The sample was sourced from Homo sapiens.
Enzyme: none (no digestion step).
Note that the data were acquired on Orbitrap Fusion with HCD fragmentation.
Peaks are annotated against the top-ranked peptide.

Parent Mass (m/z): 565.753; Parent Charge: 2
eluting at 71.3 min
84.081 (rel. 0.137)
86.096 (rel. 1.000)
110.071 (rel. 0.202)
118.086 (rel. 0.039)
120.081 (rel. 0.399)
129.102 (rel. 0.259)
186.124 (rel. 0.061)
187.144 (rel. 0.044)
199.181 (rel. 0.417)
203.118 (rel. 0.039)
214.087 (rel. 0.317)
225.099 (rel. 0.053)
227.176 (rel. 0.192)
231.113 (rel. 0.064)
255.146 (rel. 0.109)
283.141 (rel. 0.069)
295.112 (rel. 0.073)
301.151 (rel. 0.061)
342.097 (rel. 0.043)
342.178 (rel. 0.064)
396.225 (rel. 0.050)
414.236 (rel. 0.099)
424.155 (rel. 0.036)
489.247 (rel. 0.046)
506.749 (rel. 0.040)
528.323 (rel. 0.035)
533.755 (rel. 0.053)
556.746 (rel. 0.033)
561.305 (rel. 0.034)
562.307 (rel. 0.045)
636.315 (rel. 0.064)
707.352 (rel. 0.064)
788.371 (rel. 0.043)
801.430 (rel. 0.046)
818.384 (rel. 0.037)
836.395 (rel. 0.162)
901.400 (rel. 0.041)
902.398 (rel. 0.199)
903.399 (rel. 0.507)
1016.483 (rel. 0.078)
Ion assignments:
118.086,y1
255.146,y2
342.178,y3
489.247,y4
636.315,y5
707.352,y6
836.395,y7
295.112,b2
424.155,b3
818.384,y7-H2O
231.113,b2-CH4SO
533.755,parent-CH4SO^2
556.746,parent-H2O^2
110.071,H immonium
120.081,F immonium
Candidates, best first:
* FM(+15.99)EAFFSHV - very high, 99%
Mods: oxidation on M2
Chemical formula: C54H71N11O14S
Intensity explained: 27%
Cleavages seen: 7 of 8
Protein's organism: Homo sapiens
Neutral mass: 1129.491 Da